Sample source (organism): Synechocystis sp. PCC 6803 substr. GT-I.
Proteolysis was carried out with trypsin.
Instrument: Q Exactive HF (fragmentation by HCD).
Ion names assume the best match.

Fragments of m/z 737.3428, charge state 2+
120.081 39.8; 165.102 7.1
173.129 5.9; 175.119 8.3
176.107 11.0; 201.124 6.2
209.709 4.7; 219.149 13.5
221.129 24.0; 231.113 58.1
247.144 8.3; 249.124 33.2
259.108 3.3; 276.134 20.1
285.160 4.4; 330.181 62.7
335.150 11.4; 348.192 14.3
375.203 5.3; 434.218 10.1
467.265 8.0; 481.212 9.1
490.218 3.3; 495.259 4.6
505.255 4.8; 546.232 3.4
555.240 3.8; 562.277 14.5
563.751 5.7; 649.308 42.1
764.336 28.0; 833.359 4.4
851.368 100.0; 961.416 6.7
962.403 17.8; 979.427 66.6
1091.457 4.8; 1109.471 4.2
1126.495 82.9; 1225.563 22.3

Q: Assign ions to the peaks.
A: 175.119: y1; 335.150: y2; 434.218: y3; 505.255: y4; 562.277: y5; 649.308: y6; 764.336: y7; 851.368: y8; 979.427: y9; 490.218: y9^2+; 1126.495: y10; 563.751: y10^2+; 1225.563: y11; 249.124: b2; 348.192: b3; 495.259: b4; 833.359: y8-18; 961.416: y9-18; 962.403: y9-17; 481.212: y9-18^2+; 1109.471: y10-17; 555.240: y10-17^2+; 231.113: b2-18; 330.181: b3-18; 221.129: a2; 467.265: a4; 173.129: int. TV-28; 201.124: int. TV; 219.149: int. VF-28; 247.144: int. VF; 276.134: int. FQ; 375.203: int. VFQ; 120.081: imm F

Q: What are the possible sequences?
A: FTVFQSDSGAVC[+57.0215]R (0.99)

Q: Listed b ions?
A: b2, b3 and b4.

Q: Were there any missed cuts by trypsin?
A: Zero.

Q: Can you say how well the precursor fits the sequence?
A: -0.5 ppm, based on a calculated m/z of 737.3432.

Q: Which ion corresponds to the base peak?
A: The peak at m/z 851.368 is the ion y8, which here means the last 8 residues (SDSGAVCR), charge 1+.